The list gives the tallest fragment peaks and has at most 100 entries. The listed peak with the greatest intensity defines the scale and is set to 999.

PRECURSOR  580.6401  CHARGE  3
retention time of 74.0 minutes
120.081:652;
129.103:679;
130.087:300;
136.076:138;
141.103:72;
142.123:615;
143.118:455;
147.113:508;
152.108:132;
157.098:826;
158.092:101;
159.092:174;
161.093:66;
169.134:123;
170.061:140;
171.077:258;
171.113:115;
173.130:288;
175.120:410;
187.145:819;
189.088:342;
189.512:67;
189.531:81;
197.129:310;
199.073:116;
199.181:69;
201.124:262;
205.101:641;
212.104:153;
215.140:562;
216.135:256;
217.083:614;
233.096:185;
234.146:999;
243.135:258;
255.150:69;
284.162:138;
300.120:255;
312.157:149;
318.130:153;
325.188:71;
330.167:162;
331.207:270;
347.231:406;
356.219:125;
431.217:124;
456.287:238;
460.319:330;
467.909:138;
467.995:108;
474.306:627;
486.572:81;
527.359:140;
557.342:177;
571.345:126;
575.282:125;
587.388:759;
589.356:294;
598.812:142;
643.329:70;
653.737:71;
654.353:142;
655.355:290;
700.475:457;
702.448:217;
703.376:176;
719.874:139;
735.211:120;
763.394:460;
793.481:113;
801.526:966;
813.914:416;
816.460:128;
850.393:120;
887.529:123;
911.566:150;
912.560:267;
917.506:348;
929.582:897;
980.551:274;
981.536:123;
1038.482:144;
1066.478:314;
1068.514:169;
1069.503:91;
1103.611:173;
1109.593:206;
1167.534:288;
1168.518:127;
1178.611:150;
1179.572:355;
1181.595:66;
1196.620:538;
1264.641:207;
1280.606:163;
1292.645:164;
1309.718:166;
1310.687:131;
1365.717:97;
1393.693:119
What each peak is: y1-H2O (129.103); y1-NH3 (130.087); y1 (147.113); a2 (187.145); b2-H2O (197.129); b2 (215.140); y2-H2O (216.135); y2 (234.146); b3-H2O (284.162); internal TSE-H2O (300.120); internal SEL-H2O (312.157); internal TSE (318.130); internal SEL (330.167); y3 (347.231); internal LEL (356.219); b4 (431.217); y4 (460.319); y5-H2O (571.345); y5 (589.356); y11^2 (598.812); y12^2 (655.355); y6 (702.448); y13^2 (719.874); y14^2 (763.394); y15^2 (813.914); y8 (887.529); b10 (1038.482); y10 (1109.593); y11-H2O (1178.611); y11-NH3 (1179.572); y11 (1196.620); b12 (1280.606); y12 (1309.718); b13 (1393.693)
Candidates, best first:
  ITSELSEANALELLSK and a sodium ion in place of a proton (+21.982 Da), position not fixed by the fragments, probability 0.90
Protein: Telomere-associated protein RIF1 (RIF1, Q5UIP0)
Protein's organism: Homo sapiens
Measured neutral mass: 1738.898 Da

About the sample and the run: Source organism: Homo sapiens. Recorded for this sample: strain: HEK293T; material: cells; genotype: SFB tag knock-in at endogenous RIF1 N-terminus; treatment: bait: SFB-RIF1; extract: chromatin fraction, tandem affinity purification. Enzyme: trypsin. Fragment spectra were generated by HCD and measured on Q Exactive HF.